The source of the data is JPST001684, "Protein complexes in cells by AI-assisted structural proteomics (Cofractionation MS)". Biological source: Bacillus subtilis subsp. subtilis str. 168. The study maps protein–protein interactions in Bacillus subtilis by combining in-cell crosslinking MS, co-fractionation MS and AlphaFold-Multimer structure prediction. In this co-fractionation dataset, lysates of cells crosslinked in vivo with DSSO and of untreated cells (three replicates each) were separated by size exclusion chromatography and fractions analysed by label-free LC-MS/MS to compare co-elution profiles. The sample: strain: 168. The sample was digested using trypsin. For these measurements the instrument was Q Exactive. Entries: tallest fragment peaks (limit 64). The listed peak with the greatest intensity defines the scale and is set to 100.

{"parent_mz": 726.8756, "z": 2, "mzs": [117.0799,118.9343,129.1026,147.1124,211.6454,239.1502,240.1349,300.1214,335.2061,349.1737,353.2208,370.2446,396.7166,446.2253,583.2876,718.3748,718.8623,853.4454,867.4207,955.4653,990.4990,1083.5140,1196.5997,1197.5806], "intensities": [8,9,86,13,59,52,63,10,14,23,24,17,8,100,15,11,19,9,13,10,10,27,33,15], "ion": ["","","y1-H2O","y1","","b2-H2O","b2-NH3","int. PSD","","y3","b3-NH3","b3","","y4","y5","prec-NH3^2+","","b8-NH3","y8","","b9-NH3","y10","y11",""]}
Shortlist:
1) QKLESGQVHPSDK	0.99
Molecular formula: C61H101N19O22 | Theoretical neutral mass: 1451.7369 Da | Precursor error: -0.1 ppm | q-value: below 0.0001 | Protein match: tRNA-2-methylthio-N(6)-dimethylallyladenosine synthase (miaB, O31778) | Neutral mass: 1451.737 Da